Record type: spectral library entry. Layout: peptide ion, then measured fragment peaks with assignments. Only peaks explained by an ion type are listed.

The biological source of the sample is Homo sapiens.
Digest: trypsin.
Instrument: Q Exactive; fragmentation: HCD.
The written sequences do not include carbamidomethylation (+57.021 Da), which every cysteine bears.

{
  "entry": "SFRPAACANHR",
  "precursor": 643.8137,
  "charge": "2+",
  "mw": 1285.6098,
  "ms2": [[158.093,7,"y(1)-NH3"],[175.119,100,"y(1)"],[207.112,41,"a(2)"],[235.107,21,"b(2)"],[391.209,56,"b(3)"],[448.709,19,"y(8)²⁺"],[518.247,7,"y(9)-NH3²⁺"],[635.298,61,"p-NH3²⁺"],[799.364,8,"y(7)"],[896.415,100,"y(8)"],[975.443,18,"b(9)"],[1112.500,24,"b(10)"]]
}
Probability correct: 99%

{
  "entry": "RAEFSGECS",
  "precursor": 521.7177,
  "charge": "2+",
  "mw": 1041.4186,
  "ms2": [[248.070,8,"y(2)-H2O"],[266.080,81,"y(2)"],[274.103,10,"internal SGE"],[357.188,45,"b(3)"],[504.260,33,"b(4)"],[563.293,8,"a(5)"],[591.287,41,"b(5)"],[620.316,19,"a(6)"],[648.308,91,"b(6)"],[749.359,57,"a(7)"],[777.353,100,"b(7)"]]
}
Probability correct: 99%

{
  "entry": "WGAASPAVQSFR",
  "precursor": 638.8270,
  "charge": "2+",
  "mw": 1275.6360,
  "ms2": [[159.091,67,"imm. W"],[175.119,33,"y(1)"],[244.108,35,"b(2)"],[315.145,33,"b(3)"],[402.721,12,"y(7)²⁺"],[537.278,10,"y(4)"],[804.436,100,"y(7)"],[891.468,44,"y(8)"],[962.506,31,"y(9)"],[1033.546,17,"y(10)"],[1090.564,33,"y(11)"]]
}
Probability correct: 99%

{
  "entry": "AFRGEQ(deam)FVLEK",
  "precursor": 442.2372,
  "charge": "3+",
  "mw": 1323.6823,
  "ms2": [[129.102,49,"y(1)-H2O"],[130.086,41,"y(1)-NH3"],[147.113,72,"y(1)"],[185.165,15,"internal VL-CO"],[191.118,22,"a(2)"],[213.160,15,"internal VL"],[215.139,20,"internal LE-CO"],[219.149,17,"internal FV-CO"],[243.134,17,"internal LE"],[247.144,13,"internal FV"],[258.145,64,"y(2)-H2O"],[276.155,56,"y(2)"],[389.239,84,"y(3)"],[488.308,50,"y(4)"],[490.241,13,"internal FRGE"],[533.284,19,"a(5)"],[553.795,11,"y(9)²⁺"],[561.278,44,"b(5)"],[618.320,10,"y(10)-H2O²⁺"],[627.330,20,"y(10)²⁺"],[635.377,22,"y(5)"],[662.325,29,"a(6)"],[690.320,100,"b(6)"],[809.393,16,"a(7)"],[837.389,45,"b(7)"]]
}
Probability correct: 99%

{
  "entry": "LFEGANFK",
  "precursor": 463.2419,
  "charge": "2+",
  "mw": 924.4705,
  "ms2": [[129.102,9,"y(1)-H2O"],[130.086,4,"y(1)-NH3"],[147.113,8,"y(1)"],[186.087,5,"internal AN"],[233.165,100,"a(2)"],[243.109,9,"internal GAN"],[249.123,9,"internal FE-CO"],[261.160,18,"b(2)"],[277.119,8,"internal FE"],[294.181,23,"y(2)"],[334.140,3,"internal FEG"],[372.150,6,"internal EGAN"],[391.198,9,"y(3)-NH3"],[408.224,13,"y(3)"],[479.261,6,"y(4)"],[536.282,44,"y(5)"],[647.314,19,"y(6)-H2O"],[665.325,69,"y(6)"],[795.368,3,"y(7)-NH3"],[812.393,37,"y(7)"]]
}
Probability correct: 99%